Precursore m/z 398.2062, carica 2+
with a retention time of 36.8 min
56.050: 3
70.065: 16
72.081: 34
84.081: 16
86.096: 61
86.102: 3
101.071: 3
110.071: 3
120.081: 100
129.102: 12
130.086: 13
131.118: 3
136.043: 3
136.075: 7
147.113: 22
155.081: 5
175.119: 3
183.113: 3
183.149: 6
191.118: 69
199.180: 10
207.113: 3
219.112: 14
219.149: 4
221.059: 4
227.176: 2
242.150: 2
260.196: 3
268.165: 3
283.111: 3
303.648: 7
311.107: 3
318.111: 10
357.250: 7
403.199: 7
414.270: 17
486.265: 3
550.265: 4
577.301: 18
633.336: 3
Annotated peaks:
| m/z | ion |
|---|---|
| 84.081 | imm K-NH3 |
| 86.096 | imm L/I |
| 120.081 | imm F |
| 129.102 | y1-H2O |
| 130.086 | y1-NH3 |
| 147.113 | y1 |
| 191.118 | a2 |
| 219.112 | b2 |
| 260.196 | y2 |
| 318.111 | ADM internal |
| 577.301 | y5 |
Proposed sequence: AFADMLK (prob. 75%)

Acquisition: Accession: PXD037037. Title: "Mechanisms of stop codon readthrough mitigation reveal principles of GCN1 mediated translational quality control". The study covers Caenorhabditis elegans and Homo sapiens. Proteolysis: trypsin. These are HCD spectra acquired on Q Exactive HF.